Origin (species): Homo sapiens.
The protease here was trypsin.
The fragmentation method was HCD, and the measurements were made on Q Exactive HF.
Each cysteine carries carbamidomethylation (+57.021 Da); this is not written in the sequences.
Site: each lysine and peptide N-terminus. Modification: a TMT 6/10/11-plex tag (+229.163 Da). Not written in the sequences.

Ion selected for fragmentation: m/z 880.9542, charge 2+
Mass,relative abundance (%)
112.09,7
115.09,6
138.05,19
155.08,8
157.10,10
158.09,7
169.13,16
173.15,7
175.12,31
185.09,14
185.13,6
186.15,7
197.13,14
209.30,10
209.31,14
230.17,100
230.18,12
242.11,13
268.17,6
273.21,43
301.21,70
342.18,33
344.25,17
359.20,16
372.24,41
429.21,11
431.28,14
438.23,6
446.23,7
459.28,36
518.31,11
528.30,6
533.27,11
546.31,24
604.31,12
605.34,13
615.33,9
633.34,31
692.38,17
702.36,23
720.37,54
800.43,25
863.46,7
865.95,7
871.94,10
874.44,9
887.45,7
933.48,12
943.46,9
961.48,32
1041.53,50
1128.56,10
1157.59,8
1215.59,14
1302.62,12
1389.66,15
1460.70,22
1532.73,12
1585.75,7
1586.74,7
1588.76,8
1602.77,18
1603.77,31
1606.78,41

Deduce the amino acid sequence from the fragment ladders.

Precursor record: m/z 880.9542 | charge 2+ | neutral mass 1759.894 Da.

The y ladder begins at 19.018 (water plus a proton) and is read from the C-terminus:
y1 175.12: +156.10 = R
y3 359.20: +184.08 = a gap that may be P + S (this step gives no order)
y4 446.23: +87.03 = S
y5 533.27: +87.04 = S
y6 604.31: +71.04 = A
y8 800.43: +196.12 = a gap that may be P + V (this step gives no order)
y9 887.45: +87.02 = S
y11 1041.53: +154.08 = a gap that may be G + P (this step gives no order)
y12 1128.56: +87.03 = S
y13 1215.59: +87.03 = S
y14 1302.62: +87.03 = S
y15 1389.66: +87.04 = S
y16 1460.70: +71.04 = A
Taking the last y ion from MH+ leaves 300.20 = A with the terminal +229.16

Series: b; read from: N-terminus; start: a proton (1.007):
b1 301.21: +300.20 = A with the terminal +229.16
b2 372.24: +71.03 = A
b3 459.28: +87.04 = S
b4 546.31: +87.03 = S
b5 633.34: +87.03 = S
b6 720.37: +87.03 = S
b8 874.44: +154.07 = a gap that may be G + P (this step gives no order)
b9 961.48: +87.04 = S
b11 1157.59: +196.11 = a gap that may be P + V (this step gives no order)

Result: AASSSS[154.07]S[196.11]ASS[184.08]R, incomplete where a mass is shown.

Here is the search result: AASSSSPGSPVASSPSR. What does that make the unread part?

154.07 = PG (calculated 154.074)
196.11 = PV (calculated 196.121)
184.08 = PS (calculated 184.085)
Peptide mass: 1759.890 Da (calculated).

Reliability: confident, 99%
Annotation:
- 175.12: y(1)
- 359.20: y(3)
- 446.23: y(4)
- 533.27: y(5)
- 604.31: y(6)
- 800.43: y(8)
- 887.45: y(9)
- 1041.53: y(11)
- 1128.56: y(12)
- 1215.59: y(13)
- 1302.62: y(14)
- 1389.66: y(15)
- 1460.70: y(16)
- 301.21: b(1)
- 372.24: b(2)
- 459.28: b(3)
- 546.31: b(4)
- 633.34: b(5)
- 720.37: b(6)
- 874.44: b(8)
- 961.48: b(9)
- 1157.59: b(11)
- 158.09: y(1)-NH3
- 342.18: y(3)-NH3
- 429.21: y(4)-NH3
- 528.30: b(4)-H2O
- 615.33: b(5)-H2O
- 702.36: b(6)-H2O
- 943.46: b(9)-H2O
- 273.21: a(1)
- 344.25: a(2)
- 431.28: a(3)
- 518.31: a(4)
- 605.34: a(5)
- 692.38: a(6)
- 933.48: a(9)
- 871.94: parent-H2O++
- 155.08: internal-PG
- 157.10: internal-SP-CO
- 169.13: internal-PV-CO
- 185.09: internal-SP
- 197.13: internal-PV
- 242.11: internal-SPG
- 268.17: internal-PVA
- 438.23: internal-PGSPV
- 112.09: R-NH3 immonium
- 230.17: intact tag